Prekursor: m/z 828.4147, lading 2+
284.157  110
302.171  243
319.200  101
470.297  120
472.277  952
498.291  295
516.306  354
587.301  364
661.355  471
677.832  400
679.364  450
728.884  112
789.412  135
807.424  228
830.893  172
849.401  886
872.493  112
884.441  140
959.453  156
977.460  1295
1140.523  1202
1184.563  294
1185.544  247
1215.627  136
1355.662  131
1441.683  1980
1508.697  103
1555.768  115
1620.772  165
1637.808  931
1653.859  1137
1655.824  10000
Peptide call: TLSK[+86.0368]YQDFDPEVK
ID confidence: strong
Modified residues: hydroxyisobutyrylation on K4; Calculated mass: 1654.8090 Da; Precursor error: +3.5 ppm; Bonds covered: 7 of 12; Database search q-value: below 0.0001; Protein: Prothrombin (F2, P19221); Species: Mus musculus; Observed mass: 1654.815 Da; Order not shown by the fragments: T1-L2, D7-F8, P10-K13
Matched peaks:
  472.28 y4+
  587.30 y5+
  849.40 y7+
  977.46 y8+
  1140.52 y9+
  677.83 y10++
  1441.68 y11+
  302.17 b3+
  516.31 b4+
  679.36 b5+
  807.42 b6+
  1184.56 b9+
  959.45 y8-H2O+
  284.16 b3-H2O+
  498.29 b4-H2O+
  661.36 b5-H2O+
  789.41 b6-H2O+
  1655.82 parent+

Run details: The origin of the sample is Mus musculus. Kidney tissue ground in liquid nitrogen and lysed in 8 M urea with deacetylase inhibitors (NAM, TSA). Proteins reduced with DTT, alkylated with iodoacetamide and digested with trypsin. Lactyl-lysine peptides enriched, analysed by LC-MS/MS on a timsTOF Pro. Recorded for this sample: material: kidney. Enzymatic digestion was performed using trypsin. Analysis was carried out on timsTOF Pro. Fragments with a clear isotope pattern were recalculated as singly charged ions.